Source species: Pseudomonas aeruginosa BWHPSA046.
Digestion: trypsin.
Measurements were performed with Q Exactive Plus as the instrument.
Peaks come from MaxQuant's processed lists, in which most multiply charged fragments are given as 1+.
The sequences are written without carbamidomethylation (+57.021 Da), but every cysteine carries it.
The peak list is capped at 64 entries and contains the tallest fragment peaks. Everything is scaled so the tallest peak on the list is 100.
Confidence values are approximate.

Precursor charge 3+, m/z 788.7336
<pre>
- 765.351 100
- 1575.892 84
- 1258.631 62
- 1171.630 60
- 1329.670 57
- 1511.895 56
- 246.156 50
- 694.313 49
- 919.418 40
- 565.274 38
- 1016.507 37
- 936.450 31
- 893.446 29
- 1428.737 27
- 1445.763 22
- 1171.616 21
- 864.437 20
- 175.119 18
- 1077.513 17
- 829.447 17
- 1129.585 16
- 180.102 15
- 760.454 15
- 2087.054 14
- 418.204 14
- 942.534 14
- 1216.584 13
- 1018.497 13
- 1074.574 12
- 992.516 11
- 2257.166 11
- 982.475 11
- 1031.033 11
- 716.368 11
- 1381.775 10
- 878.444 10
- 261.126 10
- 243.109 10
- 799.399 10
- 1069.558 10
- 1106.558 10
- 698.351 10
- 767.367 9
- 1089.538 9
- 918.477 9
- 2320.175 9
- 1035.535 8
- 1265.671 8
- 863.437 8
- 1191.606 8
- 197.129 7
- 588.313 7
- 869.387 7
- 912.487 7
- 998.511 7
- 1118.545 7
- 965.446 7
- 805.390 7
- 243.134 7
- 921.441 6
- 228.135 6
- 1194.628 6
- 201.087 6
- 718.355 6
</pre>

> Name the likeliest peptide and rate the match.
1) LM(ox)EVIREELEAVK(carb)AEFGDAR 90%

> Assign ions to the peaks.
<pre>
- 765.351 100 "y7"
- 1575.892 84 "unassigned"
- 1258.631 62 "b10"
- 1171.630 60 "unassigned"
- 1329.670 57 "b11"
- 1511.895 56 "unassigned"
- 246.156 50 "y2"
- 694.313 49 "y6"
- 919.418 40 "y8-NH3"
- 565.274 38 "y5"
- 1016.507 37 "b8"
- 936.450 31 "y8"
- 893.446 29 "unassigned"
- 1428.737 27 "b12"
- 1445.763 22 "unassigned"
- 1171.616 21 "unassigned"
- 864.437 20 "unassigned"
- 175.119 18 "y1"
- 1077.513 17 "unassigned"
- 829.447 17 "unassigned"
- 1129.585 16 "b9"
- 180.102 15 "unassigned"
- 760.454 15 "unassigned"
- 2087.054 14 "y18-NH3"
- 418.204 14 "y4"
- 942.534 14 "unassigned"
- 1216.584 13 "unassigned"
- 1018.497 13 "y9-NH3"
- 1074.574 12 "unassigned"
- 992.516 11 "unassigned"
- 2257.166 11 "unassigned"
- 982.475 11 "unassigned"
- 1031.033 11 "unassigned"
- 716.368 11 "unassigned"
- 1381.775 10 "unassigned"
- 878.444 10 "unassigned"
- 261.126 10 "b2"
- 243.109 10 "unassigned"
- 799.399 10 "unassigned"
- 1069.558 10 "unassigned"
- 1106.558 10 "y10"
- 698.351 10 "unassigned"
- 767.367 9 "unassigned"
- 1089.538 9 "y10-NH3"
- 918.477 9 "unassigned"
- 2320.175 9 "unassigned"
- 1035.535 8 "unassigned"
- 1265.671 8 "b11-CH4SO"
- 863.437 8 "unassigned"
- 1191.606 8 "unassigned"
- 197.129 7 "b2-CH4SO"
- 588.313 7 "unassigned"
- 869.387 7 "unassigned"
- 912.487 7 "unassigned"
- 998.511 7 "unassigned"
- 1118.545 7 "unassigned"
- 965.446 7 "unassigned"
- 805.390 7 "unassigned"
- 243.134 7 "int(EL)"
- 921.441 6 "unassigned"
- 228.135 6 "unassigned"
- 1194.628 6 "b10-CH4SO"
- 201.087 6 "int(EA)"
- 718.355 6 "unassigned"
</pre>

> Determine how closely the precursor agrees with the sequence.
The mass error is -0.1 ppm, as the calculated m/z is 788.7336.

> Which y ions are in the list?
y1, y2, y4, y5, y6, y7, y8 and y10.

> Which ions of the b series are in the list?
b2, b8, b9, b10, b11 and b12.